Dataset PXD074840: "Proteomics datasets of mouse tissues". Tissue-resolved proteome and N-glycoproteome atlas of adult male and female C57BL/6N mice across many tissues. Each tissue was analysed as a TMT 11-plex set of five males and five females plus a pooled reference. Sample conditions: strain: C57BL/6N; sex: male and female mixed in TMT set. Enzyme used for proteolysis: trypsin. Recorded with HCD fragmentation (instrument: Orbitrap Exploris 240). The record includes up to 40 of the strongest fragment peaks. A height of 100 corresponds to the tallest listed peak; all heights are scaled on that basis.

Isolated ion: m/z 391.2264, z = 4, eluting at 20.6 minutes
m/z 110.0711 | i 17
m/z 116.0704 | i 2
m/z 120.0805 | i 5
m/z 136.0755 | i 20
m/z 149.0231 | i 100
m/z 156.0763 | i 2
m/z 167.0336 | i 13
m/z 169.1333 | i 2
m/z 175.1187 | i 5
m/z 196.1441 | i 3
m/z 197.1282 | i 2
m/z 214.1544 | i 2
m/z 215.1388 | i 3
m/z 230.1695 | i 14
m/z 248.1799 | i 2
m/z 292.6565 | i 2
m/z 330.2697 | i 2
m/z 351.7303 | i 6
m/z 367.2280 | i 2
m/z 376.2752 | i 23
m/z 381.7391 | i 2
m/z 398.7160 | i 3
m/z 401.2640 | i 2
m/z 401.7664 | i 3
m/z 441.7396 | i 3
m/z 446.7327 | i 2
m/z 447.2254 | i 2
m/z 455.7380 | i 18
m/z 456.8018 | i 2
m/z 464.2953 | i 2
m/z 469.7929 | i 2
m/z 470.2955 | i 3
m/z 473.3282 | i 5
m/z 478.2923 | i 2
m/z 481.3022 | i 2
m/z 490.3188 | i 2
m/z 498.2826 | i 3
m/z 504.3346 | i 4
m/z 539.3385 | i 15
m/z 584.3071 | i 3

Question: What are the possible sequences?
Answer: [TMT6plex]-RDHASNIYK[TMT6plex]
Certainty: almost certain

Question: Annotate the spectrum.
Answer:
| m/z | ion |
|---|---|
| 110.0711 | imm(H) |
| 136.0755 | imm(Y) |
| 230.1695 | cleaved tag |
| 376.2752 | y1 |
| 398.7160 | b5²⁺ |
| 446.7327 | b6-H2O²⁺ |
| 447.2254 | b6-NH3²⁺ |
| 455.7380 | b6²⁺ |
| 539.3385 | y2 |

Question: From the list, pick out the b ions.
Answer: b5 and b6.

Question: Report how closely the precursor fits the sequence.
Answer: That is an error of -0.8 ppm, since the calculated m/z is 391.2267.

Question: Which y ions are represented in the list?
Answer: y1 and y2.

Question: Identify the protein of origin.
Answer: CD151 antigen (Cd151, O35566), residues 195 to 203.